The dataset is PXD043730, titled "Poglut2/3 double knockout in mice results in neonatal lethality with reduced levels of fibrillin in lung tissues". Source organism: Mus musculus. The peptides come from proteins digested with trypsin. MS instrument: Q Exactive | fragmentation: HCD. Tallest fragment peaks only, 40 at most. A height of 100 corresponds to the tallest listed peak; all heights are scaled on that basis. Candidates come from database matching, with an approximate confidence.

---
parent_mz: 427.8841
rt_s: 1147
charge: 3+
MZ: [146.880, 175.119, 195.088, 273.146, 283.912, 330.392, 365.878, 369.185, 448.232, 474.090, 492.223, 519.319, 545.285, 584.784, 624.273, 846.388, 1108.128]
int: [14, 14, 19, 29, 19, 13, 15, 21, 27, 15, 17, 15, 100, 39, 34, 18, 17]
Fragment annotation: 175.119: y1, 448.232: y3, 545.285: y4, 273.146: y4++, 846.388: y7, 492.223: y8++, 584.784: y10++, 369.185: b7++, 195.088: internal GH
ID: IKGHEGDPC[Carbamidomethyl]LR (confidence 99%)
PTMs: carbamidomethylation on C9 | Formula: C53H88N18O17S | Theoretical neutral mass: 1280.6296 Da | Error: +0.7 ppm | Intensity explained: 67% | Cleavages seen: 6 of 10 | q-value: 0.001 | Cleavage: one end was not made by the enzyme | Residues the ladder does not order: K2-G3, E5-D7, C9-L10